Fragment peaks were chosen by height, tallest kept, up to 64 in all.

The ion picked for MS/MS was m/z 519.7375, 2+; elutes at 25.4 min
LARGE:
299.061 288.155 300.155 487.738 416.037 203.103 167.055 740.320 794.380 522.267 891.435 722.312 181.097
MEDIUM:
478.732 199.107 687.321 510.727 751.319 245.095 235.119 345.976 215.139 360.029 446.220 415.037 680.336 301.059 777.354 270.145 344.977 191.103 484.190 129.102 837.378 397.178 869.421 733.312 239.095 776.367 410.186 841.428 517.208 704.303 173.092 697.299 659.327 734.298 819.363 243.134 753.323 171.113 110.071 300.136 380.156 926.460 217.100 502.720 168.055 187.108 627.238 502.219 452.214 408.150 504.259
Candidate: M[Oxidation]PNGTPHPTA (prob. 99%)
Modified residues: oxidation on M1; Elemental formula: C43H67N13O15S; Theoretical neutral mass: 1037.4600 Da; Mass error: +0.4 ppm; Protein match: KH domain-containing RNA-binding protein QKI (QKI, Q96PU8); Observed mass: 1037.460 Da; Residues the ladder does not order: G4-T5, P6-H7, T9-A10
Fragment annotation:
imm H: 110.071
y2-H2O: 173.092
b2-CH4SO: 181.097
y2: 191.103
a2: 217.100
b2: 245.095
y3-H2O: 270.145
y3: 288.155
y9^2+: 446.220
parent-CH4SO^2+: 487.738
y5-H2O: 504.259
parent-H2O^2+: 510.727
b5: 517.208
y5: 522.267
y7: 680.336
b7-CH4SO: 687.321
b7-H2O: 733.312
b7-NH3: 734.298
b7: 751.319
y8-H2O: 776.367
y8-NH3: 777.354
y8: 794.380
y9: 891.435

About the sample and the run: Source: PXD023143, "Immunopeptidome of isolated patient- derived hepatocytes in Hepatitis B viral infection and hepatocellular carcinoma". Organism: Homo sapiens. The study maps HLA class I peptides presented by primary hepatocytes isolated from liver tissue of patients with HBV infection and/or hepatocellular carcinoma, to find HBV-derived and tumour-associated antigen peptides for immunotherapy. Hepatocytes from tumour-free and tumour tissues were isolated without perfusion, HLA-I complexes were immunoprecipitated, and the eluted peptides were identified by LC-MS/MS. Recorded for this sample: extract: HLA-I bound peptides (immunoprecipitation). Prep note: protease digestion skipped. Recorded with HCD fragmentation (instrument: Orbitrap Fusion Lumos).